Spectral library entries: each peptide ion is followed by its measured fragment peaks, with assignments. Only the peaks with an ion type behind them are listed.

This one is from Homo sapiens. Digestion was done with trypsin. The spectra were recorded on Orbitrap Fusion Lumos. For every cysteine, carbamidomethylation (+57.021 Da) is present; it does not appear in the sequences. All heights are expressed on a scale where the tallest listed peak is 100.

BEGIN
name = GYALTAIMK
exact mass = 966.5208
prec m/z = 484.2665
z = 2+
MZ	Intensity	Annotation
129.102	5.3	y_1-H2O+
136.075	34.7	immonium Y
147.113	6.4	y_1+
157.133	5.3	internal-AL-CO
185.128	3.3	internal-AL
193.097	100.0	a_2+
221.092	28.2	b_2+
268.166	7.8	internal-ALT-H2O
278.153	15.5	y_2+
286.176	9.1	internal-ALT
292.129	14.5	b_3+
357.214	8.7	internal-ALTA
391.238	7.7	y_3+
399.260	2.8	internal-LTAI
462.275	6.9	y_4+
563.322	24.2	y_5+
676.406	23.2	y_6+
747.443	49.7	y_7+
END
Est. probability: 90%
Close rivals: GYALTALMK (confidence 5%)

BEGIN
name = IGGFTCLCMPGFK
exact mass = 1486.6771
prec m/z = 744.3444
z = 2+
MZ	Intensity	Annotation
129.102	6.3	y_1-H2O+
133.043	6.3	immonium C(cam)
143.117	5.9	a_2+
147.112	8.2	y_1+
171.112	12.6	b_2+
228.134	26.0	b_3+
262.085	6.7	internal-TC
294.182	7.2	y_2+
351.203	7.3	y_3+
363.166	7.9	internal-GGFT
430.243	7.6	y_4-H2O+
434.152	7.3	internal-CLC
448.255	100.0	y_4+
579.296	20.7	y_5+
739.326	36.1	y_6+
852.409	31.3	y_7+
1012.441	43.6	y_8+
1113.487	47.3	y_9+
1317.568	8.6	y_11+
1374.599	24.1	y_12+
END
Est. probability: 99%

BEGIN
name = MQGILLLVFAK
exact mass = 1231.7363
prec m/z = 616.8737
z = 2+
MZ	Intensity	Annotation
120.080	3.5	immonium F
129.102	4.7	y_1-H2O+
147.112	7.6	y_1+
186.087	4.6	internal-QG
218.149	9.7	y_2+
227.175	6.4	internal-IL
243.079	24.8	b_2-NH3+
260.106	49.3	b_2+
284.196	9.1	internal-GIL
299.171	6.3	internal-QGI
300.101	3.8	b_3-NH3+
317.127	40.0	b_3+
340.259	7.4	internal-ILL
365.218	30.8	y_3+
397.280	12.4	internal-GILL
402.217	12.6	a_4+
430.212	7.8	b_4+
439.328	5.0	internal-LLLV
464.286	20.6	y_4+
577.371	22.0	y_5+
690.454	30.8	y_6+
803.537	53.2	y_7+
916.620	9.9	y_8+
973.642	100.0	y_9+
1084.674	14.7	y_10-NH3+
1101.701	9.2	y_10+
END
Est. probability: 99%